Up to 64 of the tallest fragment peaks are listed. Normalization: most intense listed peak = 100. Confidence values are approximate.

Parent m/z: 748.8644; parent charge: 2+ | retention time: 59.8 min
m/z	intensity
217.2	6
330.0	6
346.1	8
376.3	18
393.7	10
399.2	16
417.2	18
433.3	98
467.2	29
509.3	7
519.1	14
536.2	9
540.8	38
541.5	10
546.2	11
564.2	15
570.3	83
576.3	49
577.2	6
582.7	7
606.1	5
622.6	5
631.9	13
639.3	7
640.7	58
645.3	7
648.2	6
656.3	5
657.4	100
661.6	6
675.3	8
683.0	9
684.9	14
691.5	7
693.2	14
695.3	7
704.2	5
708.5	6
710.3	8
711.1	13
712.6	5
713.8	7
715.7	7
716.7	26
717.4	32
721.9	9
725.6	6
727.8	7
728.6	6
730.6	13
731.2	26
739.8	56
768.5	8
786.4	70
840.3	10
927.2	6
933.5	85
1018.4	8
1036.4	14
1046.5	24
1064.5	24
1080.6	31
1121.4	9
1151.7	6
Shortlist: {"SEEAFFESHGK[TMT6plex]": 0.99}
Precursor error: -0.2 ppm | Bond coverage: 9 of 10 | From protein: 60S ribosomal protein L6-B (PAPYR_9642, A0ABQ8UDH0) | Protein positions: 85-95 | Measured neutral mass: 1495.714 Da | Order not shown by the fragments: S1-E2
Assigned peaks: 217.2 (b(2)) | 346.1 (b(3)) | 376.3 (y(1)) | 393.7 (y(5)²⁺) | 399.2 (b(4)-H2O) | 417.2 (b(4)) | 433.3 (y(2)) | 467.2 (y(6)²⁺) | 536.2 (a(5)) | 540.8 (y(7)²⁺) | 546.2 (b(5)-H2O) | 564.2 (b(5)) | 570.3 (y(3)) | 576.3 (y(8)²⁺) | 631.9 (y(9)-H2O²⁺) | 640.7 (y(9)²⁺) | 657.4 (y(4)) | 693.2 (b(6)-H2O) | 739.8 (parent-H2O²⁺) | 768.5 (y(5)-H2O) | 786.4 (y(5)) | 840.3 (b(7)) | 933.5 (y(6)) | 1046.5 (b(9)-H2O) | 1064.5 (b(9)) | 1080.6 (y(7)) | 1121.4 (b(10)) | 1151.7 (y(8))

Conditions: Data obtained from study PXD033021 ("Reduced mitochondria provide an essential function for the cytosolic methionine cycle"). Sample species: Paratrimastix pyriformis. Recorded for this sample: material: cells; tmt channels: differential centrifugation subcellular fractions (LOPIT). The digest was prepared with trypsin. The instrument in this experiment was Orbitrap Fusion; ions were fragmented by CID. Fragments were measured at unit resolution, so match them within 0.5 m/z.